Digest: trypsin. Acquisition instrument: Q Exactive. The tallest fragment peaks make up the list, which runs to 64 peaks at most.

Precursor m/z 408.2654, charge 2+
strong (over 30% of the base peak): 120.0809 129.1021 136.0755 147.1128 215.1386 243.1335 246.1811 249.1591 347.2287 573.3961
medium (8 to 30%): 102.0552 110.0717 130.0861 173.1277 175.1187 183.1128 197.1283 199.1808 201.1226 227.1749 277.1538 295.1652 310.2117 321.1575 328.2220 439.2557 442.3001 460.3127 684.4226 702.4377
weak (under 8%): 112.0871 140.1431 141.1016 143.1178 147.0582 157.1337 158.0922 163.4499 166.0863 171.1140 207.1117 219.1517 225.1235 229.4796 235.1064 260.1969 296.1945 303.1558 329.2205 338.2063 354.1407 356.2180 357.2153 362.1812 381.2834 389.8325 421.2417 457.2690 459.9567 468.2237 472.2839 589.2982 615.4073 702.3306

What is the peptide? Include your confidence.
LEILTVK (very strong)

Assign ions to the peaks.
102.0552 [imm(E)], 129.1021 [y1-H2O], 130.0861 [y1-NH3], 147.1128 [y1], 173.1277 [int TV-CO], 183.1128 [int TV-H2O], 199.1808 [int IL-CO], 201.1226 [int TV], 215.1386 [a2], 225.1235 [b2-H2O], 227.1749 [int IL], 243.1335 [b2], 246.1811 [y2], 328.2220 [a3], 329.2205 [y3-H2O], 338.2063 [b3-H2O], 347.2287 [y3], 356.2180 [b3], 442.3001 [y4-H2O], 457.2690 [int EILT], 460.3127 [y4], 573.3961 [y5], 684.4226 [y6-H2O], 702.4377 [y6]

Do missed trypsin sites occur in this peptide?
None.

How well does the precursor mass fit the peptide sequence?
Taking 408.2655 as the calculated m/z, the error equals -0.2 ppm.